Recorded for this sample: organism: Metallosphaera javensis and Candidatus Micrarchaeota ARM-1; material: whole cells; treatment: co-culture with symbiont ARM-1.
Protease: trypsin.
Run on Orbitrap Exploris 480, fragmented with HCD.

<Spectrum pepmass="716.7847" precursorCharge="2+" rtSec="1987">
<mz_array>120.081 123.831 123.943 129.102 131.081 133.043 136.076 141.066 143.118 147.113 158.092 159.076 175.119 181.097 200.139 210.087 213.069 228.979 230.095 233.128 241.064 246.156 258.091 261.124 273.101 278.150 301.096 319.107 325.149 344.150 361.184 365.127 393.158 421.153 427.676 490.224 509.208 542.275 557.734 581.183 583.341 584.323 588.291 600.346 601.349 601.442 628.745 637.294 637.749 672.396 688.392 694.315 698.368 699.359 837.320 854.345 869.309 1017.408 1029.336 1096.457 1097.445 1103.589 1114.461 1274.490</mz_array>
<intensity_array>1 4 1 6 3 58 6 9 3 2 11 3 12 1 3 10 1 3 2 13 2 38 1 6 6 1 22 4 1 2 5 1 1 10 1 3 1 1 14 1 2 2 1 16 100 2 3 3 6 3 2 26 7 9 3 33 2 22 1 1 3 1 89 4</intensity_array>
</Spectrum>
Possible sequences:
* GTC[Carbamidomethyl]PYC[Carbamidomethyl]GFEDAR, 0.99
Formula: C59H85N17O21S2
Bond coverage: 10 of 11
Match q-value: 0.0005
Precursor neutral mass: 1431.555 Da
Residues the ladder does not order: G1-T2
Marked peaks: 175.119 = y1, 246.156 = y2, 361.184 = y3, 490.224 = y4, 637.294 = y5, 694.315 = y6, 854.345 = y7, 427.676 = y7++, 1017.408 = y8, 509.208 = y8++, 1114.461 = y9, 557.734 = y9++, 1274.490 = y10, 637.749 = y10++, 159.076 = b2, 319.107 = b3, 158.092 = y1-NH3, 837.320 = y7-NH3, 1096.457 = y9-H2O, 628.745 = y10-H2O++, 141.066 = b2-H2O, 301.096 = b3-H2O, 131.081 = a2, 230.095 = int C[Carbamidomethyl]P-CO, 233.128 = int PY-CO, 258.091 = int C[Carbamidomethyl]P, 261.124 = int PY, 365.127 = int C[Carbamidomethyl]GF, 421.153 = int C[Carbamidomethyl]PY, 581.183 = int C[Carbamidomethyl]PYC[Carbamidomethyl], 120.081 = F immonium, 133.043 = C(cam) immonium, 136.076 = Y immonium